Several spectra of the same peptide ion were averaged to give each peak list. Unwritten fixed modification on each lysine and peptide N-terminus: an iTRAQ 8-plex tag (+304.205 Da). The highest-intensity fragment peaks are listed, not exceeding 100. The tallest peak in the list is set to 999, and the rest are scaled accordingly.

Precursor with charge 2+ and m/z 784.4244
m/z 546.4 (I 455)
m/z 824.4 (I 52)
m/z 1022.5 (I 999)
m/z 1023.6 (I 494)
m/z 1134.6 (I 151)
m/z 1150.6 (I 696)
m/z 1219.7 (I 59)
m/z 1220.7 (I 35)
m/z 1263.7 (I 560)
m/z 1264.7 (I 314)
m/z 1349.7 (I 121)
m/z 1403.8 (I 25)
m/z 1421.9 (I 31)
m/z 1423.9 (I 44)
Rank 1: IQPTSSAMVSSR (very likely, 90%)
Monoisotopic mass: 1566.8342 Da; Intensity explained: 69%; Bond coverage: 4 of 11
Labelled peaks: 824.4 [y(8)] | 1022.5 [y(10)] | 1150.6 [y(11)] | 546.4 [b(2)] | 1219.7 [b(9)] | 1023.6 [y(10) isotope] | 1220.7 [b(9) isotope]

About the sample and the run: The sample analysed here came from Arabidopsis thaliana. MS2 fragmentation method: CID. Fragment m/z values are accurate only to about 0.5.